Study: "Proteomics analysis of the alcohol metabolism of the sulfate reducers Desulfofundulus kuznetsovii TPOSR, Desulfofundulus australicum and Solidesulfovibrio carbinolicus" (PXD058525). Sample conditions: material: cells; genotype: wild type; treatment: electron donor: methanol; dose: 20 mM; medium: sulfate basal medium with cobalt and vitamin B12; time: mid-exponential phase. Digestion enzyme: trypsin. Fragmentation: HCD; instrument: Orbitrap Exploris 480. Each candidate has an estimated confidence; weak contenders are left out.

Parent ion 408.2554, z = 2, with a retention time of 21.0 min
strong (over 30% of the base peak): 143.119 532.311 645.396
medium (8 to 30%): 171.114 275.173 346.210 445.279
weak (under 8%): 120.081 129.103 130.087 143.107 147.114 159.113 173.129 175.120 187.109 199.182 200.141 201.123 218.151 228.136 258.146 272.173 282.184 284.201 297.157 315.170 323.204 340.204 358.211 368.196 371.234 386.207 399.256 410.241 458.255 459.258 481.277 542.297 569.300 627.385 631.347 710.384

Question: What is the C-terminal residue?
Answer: Residue: lysine (K).

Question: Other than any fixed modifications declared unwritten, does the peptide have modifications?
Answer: The answer is no.

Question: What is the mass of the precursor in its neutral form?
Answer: 814.496 Da, which is the difference m/z − 1.00728 multiplied by 2.

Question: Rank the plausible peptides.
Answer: GILSVAGAK 99%

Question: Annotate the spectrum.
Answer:
ion	m/z
y1-H2O	129.103
y1-NH3	130.087
a2	143.119
y1	147.114
internal SV-CO	159.113
b2	171.114
internal SV	187.109
y2-H2O	200.141
y2-NH3	201.123
y2	218.151
internal VAG	228.136
y3-NH3	258.146
y3	275.173
b3	284.201
internal SVAG	315.170
y7++	323.204
y4	346.210
b4	371.234
y5	445.279
y6	532.311
y7-H2O	627.385
y7	645.396

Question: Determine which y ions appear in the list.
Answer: y1, y2, y3, y4, y5, y6 and y7.

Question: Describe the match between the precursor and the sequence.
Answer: Error +6.1 ppm vs. calculated m/z 408.2529.

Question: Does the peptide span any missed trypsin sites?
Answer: No missed sites.